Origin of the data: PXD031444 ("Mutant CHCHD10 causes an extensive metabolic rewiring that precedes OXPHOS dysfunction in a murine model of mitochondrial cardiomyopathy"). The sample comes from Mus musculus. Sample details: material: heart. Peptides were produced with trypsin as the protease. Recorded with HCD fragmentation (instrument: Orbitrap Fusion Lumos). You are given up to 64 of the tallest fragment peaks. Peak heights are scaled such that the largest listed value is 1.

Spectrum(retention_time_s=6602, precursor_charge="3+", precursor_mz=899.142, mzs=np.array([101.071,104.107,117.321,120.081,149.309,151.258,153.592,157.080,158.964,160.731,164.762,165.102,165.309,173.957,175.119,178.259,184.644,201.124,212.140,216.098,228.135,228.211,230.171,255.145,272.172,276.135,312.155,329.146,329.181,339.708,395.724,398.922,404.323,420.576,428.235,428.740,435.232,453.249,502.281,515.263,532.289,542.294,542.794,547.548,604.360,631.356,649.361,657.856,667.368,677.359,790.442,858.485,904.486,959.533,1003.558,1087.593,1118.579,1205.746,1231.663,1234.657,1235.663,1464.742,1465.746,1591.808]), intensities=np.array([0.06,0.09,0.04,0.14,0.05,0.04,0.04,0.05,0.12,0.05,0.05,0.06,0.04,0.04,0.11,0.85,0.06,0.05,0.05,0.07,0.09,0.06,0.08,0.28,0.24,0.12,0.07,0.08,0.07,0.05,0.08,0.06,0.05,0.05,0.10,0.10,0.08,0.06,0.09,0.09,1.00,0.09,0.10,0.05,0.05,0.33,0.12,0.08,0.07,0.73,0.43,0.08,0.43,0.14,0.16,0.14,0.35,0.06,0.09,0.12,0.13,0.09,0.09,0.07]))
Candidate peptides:
#1 (tmtpro)-FD(-h2o)GALNVDLTEFQTNLVPYPR: 85%
#2 none of these: 15%
Formula: C118[13C]7H188N28[15N]2O36
Monoisotopic mass: 2694.3978 Da
Intensity explained: 66%
Backbone bonds with an ion: 15 of 20
Observed mass: 2694.404 Da
Order not shown by the fragments: F1-A4, T10-E11, N15-L16
Assigned peaks: 101.07 [Q immonium]; 120.08 [F immonium]; 175.12 [y1]; 216.10 [int. TN]; 228.14 [int. LN]; 255.15 [y2-NH3]; 272.17 [y2]; 276.14 [int. FQ]; 329.15 [int. NVD]; 329.18 [int. TNL]; 435.23 [y3]; 515.26 [y4-NH3]; 532.29 [y4]; 631.36 [y5]; 649.36 [a4]; 677.36 [b4]; 790.44 [b5]; 858.49 [y7]; 904.49 [b6]; 959.53 [y8]; 1003.56 [b7]; 1087.59 [y9]; 1118.58 [b8]; 1231.66 [b9]; 1234.66 [y10]; 1235.66 [y10 iso1]; 1464.74 [y12]; 1465.75 [y12 iso1]; 1591.81 [b12-NH3]